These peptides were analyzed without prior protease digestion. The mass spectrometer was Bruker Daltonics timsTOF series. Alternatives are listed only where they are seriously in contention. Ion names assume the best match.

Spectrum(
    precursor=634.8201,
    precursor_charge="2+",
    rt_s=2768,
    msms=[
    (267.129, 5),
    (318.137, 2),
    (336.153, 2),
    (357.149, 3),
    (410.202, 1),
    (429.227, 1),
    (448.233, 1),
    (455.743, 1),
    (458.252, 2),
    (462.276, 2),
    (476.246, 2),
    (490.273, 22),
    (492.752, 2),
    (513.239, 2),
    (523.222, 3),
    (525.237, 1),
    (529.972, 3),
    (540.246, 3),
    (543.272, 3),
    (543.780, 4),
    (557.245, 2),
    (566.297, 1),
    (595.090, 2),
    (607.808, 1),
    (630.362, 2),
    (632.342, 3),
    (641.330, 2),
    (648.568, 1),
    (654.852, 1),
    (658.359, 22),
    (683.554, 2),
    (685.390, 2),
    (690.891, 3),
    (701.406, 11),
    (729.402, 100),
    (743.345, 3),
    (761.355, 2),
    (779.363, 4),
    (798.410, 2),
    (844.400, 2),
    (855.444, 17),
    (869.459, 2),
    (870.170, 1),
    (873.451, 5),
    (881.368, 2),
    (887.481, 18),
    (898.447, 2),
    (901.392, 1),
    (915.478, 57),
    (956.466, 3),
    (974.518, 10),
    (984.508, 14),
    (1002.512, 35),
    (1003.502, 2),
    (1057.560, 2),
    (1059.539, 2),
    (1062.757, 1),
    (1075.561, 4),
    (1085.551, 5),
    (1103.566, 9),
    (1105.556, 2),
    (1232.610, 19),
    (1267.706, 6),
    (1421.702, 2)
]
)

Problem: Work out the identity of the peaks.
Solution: {"729.40": "b7", "915.48": "b8", "1002.51": "b9", "490.27": "b4", "658.36": "b6", "887.48": "a8", "984.51": "b9-H2O", "701.41": "a7", "974.52": "a9", "1103.57": "b10", "267.13": "y2", "1085.55": "b10-H2O", "543.78": "b10-NH3++", "779.36": "y7", "1075.56": "a10", "540.25": "y4", "543.27": "b10-H2O++", "630.36": "a6", "336.15": "y3-H2O", "761.36": "y7-H2O", "462.28": "a4", "492.75": "b9-H2O++", "898.45": "b8-NH3", "513.24": "int PAAWS", "1003.50": "b9 isotope", "458.25": "b8++", "641.33": "b6-NH3"}

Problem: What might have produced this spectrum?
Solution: RYGLPAAWSTF (confidence 99%)

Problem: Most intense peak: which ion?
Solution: It is b7 at m/z 729.402: the first 7 residues (RYGLPAA), charge 1+.